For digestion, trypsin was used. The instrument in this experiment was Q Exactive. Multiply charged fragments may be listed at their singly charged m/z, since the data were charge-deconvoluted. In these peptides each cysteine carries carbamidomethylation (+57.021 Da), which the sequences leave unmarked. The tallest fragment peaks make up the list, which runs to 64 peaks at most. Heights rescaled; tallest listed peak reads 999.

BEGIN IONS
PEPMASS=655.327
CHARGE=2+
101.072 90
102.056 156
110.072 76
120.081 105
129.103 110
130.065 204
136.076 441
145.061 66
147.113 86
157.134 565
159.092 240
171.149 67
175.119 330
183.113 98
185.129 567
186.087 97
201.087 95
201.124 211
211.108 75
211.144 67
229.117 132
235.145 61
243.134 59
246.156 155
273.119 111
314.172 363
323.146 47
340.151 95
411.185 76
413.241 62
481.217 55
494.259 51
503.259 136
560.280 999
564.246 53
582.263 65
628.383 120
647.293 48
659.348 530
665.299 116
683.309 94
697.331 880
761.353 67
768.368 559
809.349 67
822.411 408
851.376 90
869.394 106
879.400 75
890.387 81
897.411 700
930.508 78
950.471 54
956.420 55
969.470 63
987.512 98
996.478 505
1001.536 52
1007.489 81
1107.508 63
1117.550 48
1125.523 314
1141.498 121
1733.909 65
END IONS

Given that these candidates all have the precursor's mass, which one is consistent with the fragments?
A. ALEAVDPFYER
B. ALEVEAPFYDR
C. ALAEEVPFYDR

(B)
Matched fragment ions of the b and y series: 5 for A, 9 for B and 4 for C.

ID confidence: 99%
Peak identities: 102.056 = E immonium; 120.081 = F immonium; 136.076 = Y immonium; 157.134 = a2; 175.119 = y1; 185.129 = b2; 201.087 = int EA; 201.124 = int EV-CO; 211.108 = int EV-H2O; 229.117 = int EV; 243.134 = int LE; 273.119 = y2-NH3; 314.172 = b3; 413.241 = b4; 582.263 = y4-H2O; 697.331 = y5; 768.368 = y6; 879.400 = y7-H2O; 897.411 = y7; 996.478 = y8; 1107.508 = y9-H2O; 1125.523 = y9